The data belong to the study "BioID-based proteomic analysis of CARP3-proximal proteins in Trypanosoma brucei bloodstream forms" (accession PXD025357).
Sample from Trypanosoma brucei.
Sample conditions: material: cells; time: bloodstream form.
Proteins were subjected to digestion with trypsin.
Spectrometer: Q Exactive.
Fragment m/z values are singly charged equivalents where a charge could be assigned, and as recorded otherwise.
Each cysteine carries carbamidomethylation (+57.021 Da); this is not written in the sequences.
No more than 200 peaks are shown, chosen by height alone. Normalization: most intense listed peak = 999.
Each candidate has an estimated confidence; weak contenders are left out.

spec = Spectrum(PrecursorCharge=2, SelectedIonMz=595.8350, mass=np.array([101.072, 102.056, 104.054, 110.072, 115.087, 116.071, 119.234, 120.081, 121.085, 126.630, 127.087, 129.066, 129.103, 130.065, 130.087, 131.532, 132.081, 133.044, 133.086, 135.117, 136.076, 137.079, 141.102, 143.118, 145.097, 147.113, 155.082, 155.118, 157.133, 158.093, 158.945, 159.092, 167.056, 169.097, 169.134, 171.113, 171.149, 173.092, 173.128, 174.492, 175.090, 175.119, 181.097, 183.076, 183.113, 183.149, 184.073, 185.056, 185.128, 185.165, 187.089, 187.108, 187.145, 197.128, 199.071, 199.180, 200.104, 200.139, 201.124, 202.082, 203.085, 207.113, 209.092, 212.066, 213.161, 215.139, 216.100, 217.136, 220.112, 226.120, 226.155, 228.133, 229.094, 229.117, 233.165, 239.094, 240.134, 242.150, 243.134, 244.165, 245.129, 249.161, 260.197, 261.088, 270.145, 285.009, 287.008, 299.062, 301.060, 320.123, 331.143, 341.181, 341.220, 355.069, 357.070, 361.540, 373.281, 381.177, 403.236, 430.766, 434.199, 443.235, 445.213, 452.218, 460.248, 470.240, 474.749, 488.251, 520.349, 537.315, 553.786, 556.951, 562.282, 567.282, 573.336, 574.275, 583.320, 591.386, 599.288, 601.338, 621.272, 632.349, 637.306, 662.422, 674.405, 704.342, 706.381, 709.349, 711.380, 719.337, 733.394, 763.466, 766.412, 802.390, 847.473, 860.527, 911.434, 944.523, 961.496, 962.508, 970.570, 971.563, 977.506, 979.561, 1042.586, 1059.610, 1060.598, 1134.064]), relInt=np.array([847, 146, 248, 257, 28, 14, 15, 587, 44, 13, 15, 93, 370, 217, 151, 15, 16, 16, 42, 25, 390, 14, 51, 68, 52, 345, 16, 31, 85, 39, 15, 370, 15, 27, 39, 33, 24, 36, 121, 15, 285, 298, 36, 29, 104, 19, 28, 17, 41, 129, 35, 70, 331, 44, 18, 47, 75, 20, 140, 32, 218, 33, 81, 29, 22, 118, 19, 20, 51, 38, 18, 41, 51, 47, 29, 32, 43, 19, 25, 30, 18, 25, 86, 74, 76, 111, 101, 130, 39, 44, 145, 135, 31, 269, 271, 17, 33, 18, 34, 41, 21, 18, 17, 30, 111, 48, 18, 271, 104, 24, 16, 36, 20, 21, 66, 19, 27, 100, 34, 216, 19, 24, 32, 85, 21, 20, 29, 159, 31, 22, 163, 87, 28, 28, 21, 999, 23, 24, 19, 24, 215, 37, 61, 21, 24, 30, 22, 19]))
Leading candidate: MAQPTAAFIIK
P(correct): 99%
Chemical formula: C55H91N13O14S | Theoretical neutral mass: 1189.6529 Da | Error: +2.1 ppm | Explained intensity: 45% | Backbone bonds with an ion: 10 of 10 | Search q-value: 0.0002 | Protein match: Uncharacterized protein (Tb03.5L5.770, Q580S1) | Residues: 288-298
Peak annotations: 101.072 [Imm-Q], 104.054 [Imm-M], 120.081 [Imm-F], 121.085 [Imm-F 13C], 129.103 [y1-H2O+], 130.087 [y1-NH3+], 147.113 [y1+], 175.090 [a2+], 203.085 [b2+], 260.197 [y2+], 270.145 [int. PTA], 331.143 [b3+], 341.181 [int. PTAA], 373.281 [y3+], 403.236 [int. AAFI], 430.766 [y8++], 488.251 [int. PTAAF], 520.349 [y4+], 591.386 [y5+], 601.338 [int. PTAAFI], 662.422 [y6+], 763.466 [y7+], 860.527 [y8+], 970.570 [y9-H2O+], 1042.586 [y10-NH3+], 1059.610 [y10+]